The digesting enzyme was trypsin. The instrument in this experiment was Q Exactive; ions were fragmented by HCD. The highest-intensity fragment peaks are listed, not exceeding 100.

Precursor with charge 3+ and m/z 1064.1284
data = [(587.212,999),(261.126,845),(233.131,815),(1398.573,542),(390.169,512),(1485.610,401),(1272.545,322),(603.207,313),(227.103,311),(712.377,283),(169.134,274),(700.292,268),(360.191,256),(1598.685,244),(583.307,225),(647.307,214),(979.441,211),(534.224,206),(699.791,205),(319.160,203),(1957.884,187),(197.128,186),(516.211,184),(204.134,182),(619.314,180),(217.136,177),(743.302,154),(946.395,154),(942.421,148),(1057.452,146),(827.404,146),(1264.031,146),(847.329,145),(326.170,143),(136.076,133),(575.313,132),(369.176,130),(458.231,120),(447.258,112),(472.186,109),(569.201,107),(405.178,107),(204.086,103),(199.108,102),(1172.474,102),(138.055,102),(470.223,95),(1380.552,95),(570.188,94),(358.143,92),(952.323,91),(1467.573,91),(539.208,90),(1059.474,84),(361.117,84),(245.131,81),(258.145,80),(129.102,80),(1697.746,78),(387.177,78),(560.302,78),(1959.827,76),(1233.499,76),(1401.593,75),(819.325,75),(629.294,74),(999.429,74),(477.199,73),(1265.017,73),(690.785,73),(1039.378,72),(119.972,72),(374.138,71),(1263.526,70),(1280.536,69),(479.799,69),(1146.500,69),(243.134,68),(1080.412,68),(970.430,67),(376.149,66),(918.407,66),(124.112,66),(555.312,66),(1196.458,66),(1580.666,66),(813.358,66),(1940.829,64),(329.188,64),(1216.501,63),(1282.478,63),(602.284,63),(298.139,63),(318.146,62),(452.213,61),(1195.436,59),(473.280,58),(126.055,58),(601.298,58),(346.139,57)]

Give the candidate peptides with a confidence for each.
M[+15.9949]LESGLPEMNDPYVLSPEDDDDHQKDGK
Certainty: firm

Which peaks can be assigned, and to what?
129.102 → y1-H2O
136.076 → immonium Y
197.128 → b2-CH4SO
199.108 → int. PE-CO
204.134 → y2
227.103 → int. PE
233.131 → a2
243.134 → int. LE
258.145 → int. SGL
261.126 → b2
319.160 → y3
326.170 → b3-CH4SO
358.143 → int. PEM
360.191 → int. PYV
361.117 → int. MND
376.149 → int. DPY
390.169 → b3
447.258 → y4
470.223 → b5-CH4SO
472.186 → int. PEMN
477.199 → b4
516.211 → b5-H2O
534.224 → b5
575.313 → y5
583.307 → b6-CH4SO
587.212 → int. PEMND
619.314 → a6
629.294 → b6-H2O
647.307 → b6
690.785 → y12-H2O 2+
699.791 → y12 2+
700.292 → y12 2+ iso1
712.377 → y6
743.302 → y13 2+
827.404 → y7
942.421 → y8
970.430 → y17-H2O 2+
979.441 → y17 2+
1057.452 → y9
1172.474 → y10
1216.501 → b11-NH3
1233.499 → b11
1263.526 → y22-H2O 2+
1264.031 → y22-NH3 2+
1272.545 → y22 2+
1380.552 → y12-H2O
1398.573 → y12
1467.573 → y13-H2O
1485.610 → y13
1580.666 → y14-H2O
1598.685 → y14
1697.746 → y15
1940.829 → y17-NH3
1957.884 → y17

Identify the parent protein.
Zinc finger protein 384 (ZNF384, Q8TF68), residues 199 to 226.

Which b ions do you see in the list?
b2, b3, b4, b5, b6 and b11.